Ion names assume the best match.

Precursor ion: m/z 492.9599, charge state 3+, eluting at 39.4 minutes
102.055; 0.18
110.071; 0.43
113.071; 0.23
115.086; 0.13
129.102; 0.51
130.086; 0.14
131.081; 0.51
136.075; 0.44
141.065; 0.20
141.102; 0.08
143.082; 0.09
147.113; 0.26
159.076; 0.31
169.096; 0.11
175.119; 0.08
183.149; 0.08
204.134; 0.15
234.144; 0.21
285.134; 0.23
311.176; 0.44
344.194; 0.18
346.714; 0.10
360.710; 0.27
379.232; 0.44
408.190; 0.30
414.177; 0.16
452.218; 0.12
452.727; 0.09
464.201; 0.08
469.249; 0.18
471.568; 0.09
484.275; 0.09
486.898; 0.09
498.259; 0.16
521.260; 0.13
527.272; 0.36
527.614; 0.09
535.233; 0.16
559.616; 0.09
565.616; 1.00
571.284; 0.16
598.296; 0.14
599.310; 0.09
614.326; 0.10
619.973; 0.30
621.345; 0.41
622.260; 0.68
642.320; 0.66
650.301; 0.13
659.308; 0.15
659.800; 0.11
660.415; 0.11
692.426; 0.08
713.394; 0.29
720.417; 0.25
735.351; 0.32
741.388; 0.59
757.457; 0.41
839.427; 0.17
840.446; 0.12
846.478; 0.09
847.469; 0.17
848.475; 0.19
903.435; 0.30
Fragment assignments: 102.055 imm(E), 110.071 imm(H), 129.102 y1-H2O, 130.086 y1-NH3, 147.113 y1, 311.176 b5++, 360.710 b6++, 379.232 y7++, 621.345 b5, 720.417 b6, 757.457 y7
Rank 1: HRVVEVPASNLKK
Estimated confidence: 90%
Elemental formula: C65H113N21O18 | Backbone bonds with an ion: 3 of 12 | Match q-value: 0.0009 | Measured neutral mass: 1475.858 Da | Order taken from the database: H1-E5, P7-K12
Likely interfering peptide: VRGEEAVISADDSK/3 at m/z 492.58, with 234.144 y2, 464.201 y4, 535.233 y5, 571.284 b5, 642.320 b6, 735.351 y7, 741.388 b7

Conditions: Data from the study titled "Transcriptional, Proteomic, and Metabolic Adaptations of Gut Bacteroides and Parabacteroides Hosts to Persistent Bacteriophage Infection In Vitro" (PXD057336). Proteolysis was carried out with trypsin. Mass spectrometer: Orbitrap Exploris 480. Fragmentation method: HCD.